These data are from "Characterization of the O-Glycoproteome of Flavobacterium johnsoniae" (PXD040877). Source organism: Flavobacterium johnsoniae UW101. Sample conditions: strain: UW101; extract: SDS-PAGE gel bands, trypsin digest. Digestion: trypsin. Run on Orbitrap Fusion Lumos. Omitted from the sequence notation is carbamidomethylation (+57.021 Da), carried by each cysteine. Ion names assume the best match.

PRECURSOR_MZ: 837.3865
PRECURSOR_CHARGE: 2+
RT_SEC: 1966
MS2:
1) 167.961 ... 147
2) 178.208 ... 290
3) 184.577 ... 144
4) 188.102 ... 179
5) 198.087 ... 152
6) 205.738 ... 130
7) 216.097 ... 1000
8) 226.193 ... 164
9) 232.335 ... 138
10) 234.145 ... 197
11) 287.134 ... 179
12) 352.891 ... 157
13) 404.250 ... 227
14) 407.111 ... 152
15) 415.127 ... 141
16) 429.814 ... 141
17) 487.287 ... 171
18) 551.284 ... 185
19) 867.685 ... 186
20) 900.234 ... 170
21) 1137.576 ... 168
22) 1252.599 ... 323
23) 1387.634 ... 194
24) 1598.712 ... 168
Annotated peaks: 234.145 is y2 +SK, 404.250 is y4 +GL, 551.284 is y5 +M[Oxidation], 1387.634 is y13, 216.097 is b2 +NT, 287.134 is b3 +A, 487.287 is y5-CH4SO, 1137.576 is y11-CH4SO, 1252.599 is y12-CH4SO, 198.087 is b2-H2O, 188.102 is a2
Possible sequences:
  NTAADGTETYVM[Oxidation]GLSK - 0.90
PTMs: oxidation on M12 | Formula: C69H112N18O28S | Calculated mass: 1672.7614 Da | Precursor mass error: -1.8 ppm | Matched intensity: 58% | Cleavages seen: 5 of 15 | Protein's organism: Flavobacterium johnsoniae | Order not fixed by the main ion series: N1-T2, A4-V11, G13-L14, S15-K16